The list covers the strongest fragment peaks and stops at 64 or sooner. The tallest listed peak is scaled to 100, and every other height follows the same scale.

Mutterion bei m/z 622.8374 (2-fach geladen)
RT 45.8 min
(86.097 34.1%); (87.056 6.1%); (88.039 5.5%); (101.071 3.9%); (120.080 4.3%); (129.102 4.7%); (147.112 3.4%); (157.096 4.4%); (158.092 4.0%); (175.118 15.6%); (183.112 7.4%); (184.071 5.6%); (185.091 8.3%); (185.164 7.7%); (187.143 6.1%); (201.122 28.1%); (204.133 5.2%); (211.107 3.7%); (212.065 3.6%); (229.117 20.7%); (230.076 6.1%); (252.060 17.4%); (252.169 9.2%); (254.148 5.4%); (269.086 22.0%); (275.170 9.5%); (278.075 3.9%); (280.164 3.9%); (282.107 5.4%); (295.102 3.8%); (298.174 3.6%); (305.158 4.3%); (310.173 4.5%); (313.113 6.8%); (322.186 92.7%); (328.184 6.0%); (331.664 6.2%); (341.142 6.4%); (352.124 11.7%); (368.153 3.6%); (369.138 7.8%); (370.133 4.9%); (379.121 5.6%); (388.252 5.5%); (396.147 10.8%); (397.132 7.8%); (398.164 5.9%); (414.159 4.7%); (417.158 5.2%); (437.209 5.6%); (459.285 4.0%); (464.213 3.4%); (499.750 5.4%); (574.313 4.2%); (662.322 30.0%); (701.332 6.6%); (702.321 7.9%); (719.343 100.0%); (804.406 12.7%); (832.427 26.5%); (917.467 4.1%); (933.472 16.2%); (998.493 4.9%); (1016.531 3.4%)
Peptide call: EVVITEDAIAGK - confident
Modified residues: none; Mass error: -4.6 ppm; Share of listed intensity explained: 21%; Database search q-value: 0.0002; Source protein: ATP-dependent Clp protease ATP-binding subunit ClpX (clpX, A0A0K2G6R0)
Assigned peaks:
(86.097 34.1%) (immonium L/I); (87.056 6.1%) (?); (88.039 5.5%) (immonium D); (101.071 3.9%) (?); (120.080 4.3%) (?); (129.102 4.7%) (y1-H2O); (147.112 3.4%) (y1); (157.096 4.4%) (?); (158.092 4.0%) (?); (175.118 15.6%) (?); (183.112 7.4%) (?); (184.071 5.6%) (?); (185.091 8.3%) (?); (185.164 7.7%) (?); (187.143 6.1%) (?); (201.122 28.1%) (a2); (204.133 5.2%) (y2); (211.107 3.7%) (b2-H2O); (212.065 3.6%) (?); (229.117 20.7%) (b2); (230.076 6.1%) (?); (252.060 17.4%) (?); (252.169 9.2%) (?); (254.148 5.4%) (?); (269.086 22.0%) (?); (275.170 9.5%) (y3); (278.075 3.9%) (?); (280.164 3.9%) (?); (282.107 5.4%) (?); (295.102 3.8%) (?); (298.174 3.6%) (?); (305.158 4.3%) (?); (310.173 4.5%) (b3-H2O); (313.113 6.8%) (?); (322.186 92.7%) (?); (328.184 6.0%) (b3); (331.664 6.2%) (?); (341.142 6.4%) (?); (352.124 11.7%) (?); (368.153 3.6%) (?); (369.138 7.8%) (?); (370.133 4.9%) (?); (379.121 5.6%) (?); (388.252 5.5%) (y4); (396.147 10.8%) (?); (397.132 7.8%) (?); (398.164 5.9%) (?); (414.159 4.7%) (?); (417.158 5.2%) (?); (437.209 5.6%) (?); (459.285 4.0%) (y5); (464.213 3.4%) (?); (499.750 5.4%) (?); (574.313 4.2%) (y6); (662.322 30.0%) (?); (701.332 6.6%) (?); (702.321 7.9%) (?); (719.343 100.0%) (?); (804.406 12.7%) (y8); (832.427 26.5%) (?); (917.467 4.1%) (?); (933.472 16.2%) (?); (998.493 4.9%) (?); (1016.531 3.4%) (?)

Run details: Origin (species): Nitrospira moscoviensis. Sample conditions: run type: fraction series; strain: M-1; genome: NZ_CP011801.1; material: cells; medium: NOB mineral salts medium with nitrite; setting: membrane bioreactor, steady state; extract: soluble protein fraction, high pH reversed-phase fractionated; fraction: high pH fraction 2. Digestion of the proteins employed trypsin. Acquired on Q Exactive.